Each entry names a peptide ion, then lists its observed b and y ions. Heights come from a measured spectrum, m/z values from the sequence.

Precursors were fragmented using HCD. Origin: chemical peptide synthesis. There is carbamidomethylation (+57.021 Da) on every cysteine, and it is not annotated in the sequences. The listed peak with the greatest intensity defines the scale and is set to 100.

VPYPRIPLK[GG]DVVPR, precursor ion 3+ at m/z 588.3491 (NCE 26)
175.119 2 y_1
197.128 9 b_2
272.172 3 y_2
360.192 5 b_3
371.240 2 y_3
414.240 3 y_6 2+
468.787 1 b_8 2+
470.309 6 y_4
519.309 4 y_8 2+
585.336 8 y_5
589.856 2 b_9 2+
647.369 4 b_10 2+
653.901 1 y_10 2+
696.904 1 b_11 2+
702.428 100 y_11 2+
726.430 2 b_6
746.438 1 b_12 2+
783.959 51 y_12 2+
827.473 2 y_6
832.486 41 y_13 2+
936.567 1 b_8

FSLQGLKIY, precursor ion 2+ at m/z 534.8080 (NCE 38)
182.081 81 y_1
235.108 100 b_2
295.165 29 y_2
348.192 6 b_3
361.216 4 y_6 2+
423.260 74 y_3
476.250 7 b_4
533.272 10 b_5
536.344 6 y_4
593.366 53 y_5
646.356 10 b_6
721.424 25 y_6
774.451 4 b_7
834.508 24 y_7
887.535 10 b_8
921.540 28 y_8

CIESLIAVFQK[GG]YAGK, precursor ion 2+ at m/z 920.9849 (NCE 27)
147.113 2 y_1
204.134 15 y_2
274.122 24 b_2
275.171 12 y_3
403.165 30 b_3
438.235 15 y_4
490.197 24 b_4
603.281 27 b_5
680.373 14 y_5
716.365 22 b_6
784.428 9 y_13 2+
787.402 19 b_7
808.431 15 y_6
886.470 13 b_8
955.500 67 y_7
1033.539 6 b_9
1054.568 48 y_8
1125.605 100 y_9
1238.689 68 y_10
1351.773 14 y_11
1403.735 3 b_11
1438.805 20 y_12
1566.798 2 b_12
1567.848 19 y_13

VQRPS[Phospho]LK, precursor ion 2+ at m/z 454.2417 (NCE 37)
147.113 100 y_1
228.134 26 b_2
260.197 14 y_2
384.235 68 b_3
481.288 3 b_4
808.408 3 y_6

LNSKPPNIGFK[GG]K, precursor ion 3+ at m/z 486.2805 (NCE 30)
147.113 9 y_1
228.134 14 b_2
268.663 2 y_3 2+
315.166 2 b_3
353.716 2 y_5 2+
389.251 12 y_2
459.264 4 y_7 2+
507.790 100 y_8 2+
536.319 11 y_3
571.838 12 y_9 2+
593.341 42 y_4
615.354 21 y_10 2+
637.367 2 b_6
672.375 34 y_11 2+
706.425 9 y_5
751.410 11 b_7
820.468 6 y_6
917.520 15 y_7
1014.573 61 y_8

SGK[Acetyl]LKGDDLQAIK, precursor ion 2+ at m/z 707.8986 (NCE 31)
147.113 30 y_1
260.197 19 y_2
315.166 100 b_3
331.234 21 y_3
422.214 3 b_8 2+
428.250 20 b_4
459.293 3 y_4
478.756 5 b_9 2+
494.277 3 y_9 2+
542.785 33 b_10 2+
572.377 17 y_5
578.304 24 b_11 2+
635.872 11 y_11 2+
664.383 4 y_12 2+
687.404 8 y_6
802.430 5 y_7
843.421 20 b_8
859.452 62 y_8
956.505 16 b_9
987.547 53 y_9
1084.563 10 b_10
1100.631 28 y_10
1155.600 31 b_11
1268.684 9 b_12

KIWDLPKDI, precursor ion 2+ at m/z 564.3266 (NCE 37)
132.102 16 y_1
242.186 13 b_2
247.129 18 y_2
375.224 24 y_3
428.266 11 b_3
472.277 100 y_4
498.779 5 b_8 2+
500.279 5 y_8 2+
543.293 18 b_4
585.361 18 y_5
656.377 24 b_5
700.388 8 y_6
886.467 18 y_7
999.551 5 y_8

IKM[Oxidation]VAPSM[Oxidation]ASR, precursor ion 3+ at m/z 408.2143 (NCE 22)
175.119 2 y_1
240.615 5 y_4 2+
242.186 6 b_2
244.649 1 b_4 2+
262.151 8 y_2
280.167 12 b_5 2+
328.694 8 b_6 2+
332.658 100 y_6 2+
333.188 26 y_3
368.176 17 y_7 2+
372.210 5 b_7 2+
445.727 7 b_8 2+
480.223 23 y_4
488.290 13 b_4
491.228 1 y_9 2+
555.276 14 y_10 2+
559.327 31 b_5
567.255 28 y_5
664.308 49 y_6
735.345 2 y_7
743.412 3 b_7
890.447 2 b_8

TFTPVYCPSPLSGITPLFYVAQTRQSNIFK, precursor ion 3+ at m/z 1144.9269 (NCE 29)
147.113 4 y_1
249.123 34 b_2
294.181 13 y_2
350.171 21 b_3
407.265 3 y_3
447.224 2 b_4
521.308 2 y_4
546.292 15 b_5
561.307 1 y_9 2+
596.825 2 y_10 2+
646.359 2 y_11 2+
709.356 14 b_6
727.891 1 y_12 2+
736.399 3 y_6
801.425 3 y_13 2+
869.386 15 b_7
892.500 2 y_7
906.494 9 y_15 2+
957.018 9 y_16 2+
993.548 6 y_8
1013.560 4 y_17 2+
1042.070 11 y_18 2+
1053.471 2 b_9
1085.586 11 y_19 2+
1121.606 5 y_9
1190.655 37 y_21 2+
1192.643 15 y_10
1234.171 9 y_22 2+
1282.697 100 y_23 2+
1291.712 7 y_11
1362.713 29 y_24 2+
1444.244 12 y_25 2+
1454.775 6 y_12
1542.305 8 y_27 2+
1592.829 2 y_28 2+
1601.844 3 y_13
1811.980 9 y_15
1913.028 5 y_16

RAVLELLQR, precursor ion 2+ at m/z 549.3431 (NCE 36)
175.119 100 y_1
228.146 5 b_2
285.174 4 b_5 2+
303.178 10 y_2
327.214 5 b_3
341.716 3 b_6 2+
398.258 3 b_7 2+
416.262 8 y_3
440.298 12 b_4
529.346 55 y_4
569.341 94 b_5
658.388 19 y_5
682.425 83 b_6
771.472 35 y_6
795.509 69 b_7
870.541 41 y_7
923.567 45 b_8
941.578 76 y_8

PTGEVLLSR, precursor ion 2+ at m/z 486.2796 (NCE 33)
175.119 9 y_1
199.108 26 b_2
256.129 3 b_3
262.151 6 y_2
375.235 9 y_3
385.172 13 b_4
437.753 1 y_8 2+
484.240 6 b_5
488.319 24 y_4
587.388 25 y_5
597.324 2 b_6
716.430 9 y_6
773.452 100 y_7
874.499 83 y_8

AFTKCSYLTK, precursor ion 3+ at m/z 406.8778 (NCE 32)
147.113 71 y_1
219.113 13 b_2
248.160 75 y_2
361.245 35 y_3
450.236 29 y_7 2+
500.760 31 y_8 2+
524.308 16 y_4
574.294 8 y_9 2+
611.340 27 y_5
695.318 3 b_6
771.371 100 y_6
899.466 15 y_7
1000.513 5 y_8

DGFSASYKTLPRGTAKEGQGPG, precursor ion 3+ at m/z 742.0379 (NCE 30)
173.056 6 b_2
173.092 36 y_2
230.114 31 y_3
320.124 28 b_3
358.172 5 y_4
407.156 12 b_4
544.236 4 y_6
577.799 11 y_12 2+
634.341 13 y_13 2+
662.338 4 b_12 2+
684.865 35 y_14 2+
748.913 39 y_15 2+
776.891 4 b_15 2+
830.444 44 y_16 2+
873.960 74 y_17 2+
905.460 5 b_17 2+
909.479 53 y_18 2+
933.971 10 b_18 2+
952.995 100 y_19 2+
957.431 4 b_9
998.000 18 b_19 2+
1026.511 26 b_20 2+
1154.591 6 y_12

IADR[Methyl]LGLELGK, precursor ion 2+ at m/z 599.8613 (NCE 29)
147.113 27 y_1
185.128 4 b_2
204.134 70 y_2
300.155 1 b_3
317.218 49 y_3
441.756 16 b_8 2+
446.261 8 y_4
450.287 33 y_8 2+
470.272 6 b_4
498.298 1 b_9 2+
507.801 7 y_9 2+
543.319 14 y_10 2+
559.345 1 y_5
583.356 6 b_5
616.366 6 y_6
640.378 6 b_6
729.451 6 y_7
753.462 17 b_7
882.504 100 b_8
995.588 57 b_9
1014.594 2 y_9
1052.610 45 b_10
1085.631 5 y_10